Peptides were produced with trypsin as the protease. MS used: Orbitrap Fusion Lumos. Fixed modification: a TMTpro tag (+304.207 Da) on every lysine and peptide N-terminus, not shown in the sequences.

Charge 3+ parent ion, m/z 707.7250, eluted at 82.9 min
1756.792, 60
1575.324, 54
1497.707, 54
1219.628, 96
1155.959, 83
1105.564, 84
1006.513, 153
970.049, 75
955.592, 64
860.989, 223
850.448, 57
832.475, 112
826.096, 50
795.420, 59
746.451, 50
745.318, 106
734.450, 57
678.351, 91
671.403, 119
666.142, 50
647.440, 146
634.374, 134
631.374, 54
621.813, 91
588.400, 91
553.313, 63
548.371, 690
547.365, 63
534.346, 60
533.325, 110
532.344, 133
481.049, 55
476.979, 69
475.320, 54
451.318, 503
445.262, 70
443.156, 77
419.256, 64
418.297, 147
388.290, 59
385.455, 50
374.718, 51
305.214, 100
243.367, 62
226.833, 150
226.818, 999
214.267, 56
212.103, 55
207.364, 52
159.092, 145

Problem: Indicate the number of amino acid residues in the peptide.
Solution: A total of 13 residues.

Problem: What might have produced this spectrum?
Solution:
- IN(+0.98)TWADVNPAWPK (0.95)

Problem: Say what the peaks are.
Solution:
451.318  y1
548.371  y2
734.450  y3
418.297  b1
533.325  b2
634.374  b3
1006.513  b6
1219.628  b8
159.092  Imm-W
305.214  whole tag

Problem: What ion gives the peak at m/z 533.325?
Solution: m/z 533.325 corresponds to b2, i.e. the first 2 residues (IN), charge 1+.

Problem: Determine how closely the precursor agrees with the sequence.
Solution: Theoretical m/z 707.7257; mass error -0.9 ppm.

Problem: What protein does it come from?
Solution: Phosphate-binding protein (pstS, Q6MMH3), residues 138 to 150.